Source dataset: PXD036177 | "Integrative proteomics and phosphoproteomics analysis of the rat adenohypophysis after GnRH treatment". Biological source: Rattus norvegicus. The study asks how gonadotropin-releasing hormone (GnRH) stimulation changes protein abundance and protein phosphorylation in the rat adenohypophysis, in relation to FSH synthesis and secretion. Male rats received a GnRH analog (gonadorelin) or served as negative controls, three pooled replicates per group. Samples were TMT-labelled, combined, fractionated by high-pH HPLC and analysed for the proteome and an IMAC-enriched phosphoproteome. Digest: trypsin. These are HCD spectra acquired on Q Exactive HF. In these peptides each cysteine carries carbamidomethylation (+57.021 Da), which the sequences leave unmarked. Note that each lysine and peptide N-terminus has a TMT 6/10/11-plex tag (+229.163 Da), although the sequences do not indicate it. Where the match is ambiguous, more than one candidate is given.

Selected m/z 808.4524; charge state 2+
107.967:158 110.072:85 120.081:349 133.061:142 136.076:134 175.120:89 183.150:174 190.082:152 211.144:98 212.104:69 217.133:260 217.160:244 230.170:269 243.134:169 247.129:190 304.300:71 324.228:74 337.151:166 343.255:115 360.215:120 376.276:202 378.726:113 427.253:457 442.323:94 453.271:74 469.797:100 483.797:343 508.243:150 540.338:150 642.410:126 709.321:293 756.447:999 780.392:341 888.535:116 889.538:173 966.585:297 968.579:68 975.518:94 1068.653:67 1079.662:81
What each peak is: 756.447 -> b5, 427.253 -> LLEA internal, 120.081 -> imm(F), 966.585 -> b7, 230.170 -> cleaved tag, 337.151 -> y3, 190.082 -> y2, 133.061 -> y1, 642.410 -> b4, 343.255 -> b1, 442.323 -> b2, 1079.662 -> b8, 324.228 -> PLL internal, 453.271 -> PLLE internal
Sequence: IVEANPLLEAFGN (99%)
PTMs: only the fixed ones; Formula: C71[13C]4H119N16[15N]O22; Theoretical neutral mass: 1614.8820 Da; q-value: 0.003